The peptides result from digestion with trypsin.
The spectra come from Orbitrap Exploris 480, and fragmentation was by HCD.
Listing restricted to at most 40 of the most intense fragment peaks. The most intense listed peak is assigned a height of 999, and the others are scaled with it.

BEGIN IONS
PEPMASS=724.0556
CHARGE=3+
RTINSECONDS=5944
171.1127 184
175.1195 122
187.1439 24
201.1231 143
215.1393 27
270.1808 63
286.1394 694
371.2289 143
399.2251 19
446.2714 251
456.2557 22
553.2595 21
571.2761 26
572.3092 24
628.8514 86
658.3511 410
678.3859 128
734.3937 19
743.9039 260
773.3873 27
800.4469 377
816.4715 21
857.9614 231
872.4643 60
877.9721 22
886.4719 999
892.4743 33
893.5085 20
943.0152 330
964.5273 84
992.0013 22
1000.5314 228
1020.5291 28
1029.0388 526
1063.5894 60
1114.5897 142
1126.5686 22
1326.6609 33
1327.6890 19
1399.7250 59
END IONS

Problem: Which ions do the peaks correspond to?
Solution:
y1 +R: 175.1195
y4 +TAV: 446.2714
y6 +PD: 658.3511
y10++: 572.3092
y11++ +L: 628.8514
y12++ +V: 678.3859
y13++ +M: 743.9039
y14++ +L: 800.4469
y15++ +D: 857.9614
y16++ +G: 886.4719
y17++ +L: 943.0152
y18++ +D: 1000.5314
y19++ +G: 1029.0388
b2 +LG: 171.1127
b3 +D: 286.1394
b4 +L: 399.2251
b6 +GD: 571.2761
y19-NH3++: 1020.5291
b6-H2O: 553.2595
a4: 371.2289
internal LT-CO: 187.1439
internal LT: 215.1393

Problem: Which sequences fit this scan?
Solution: LGDLGDLMVLTLRDPDTAVR, secure, 99%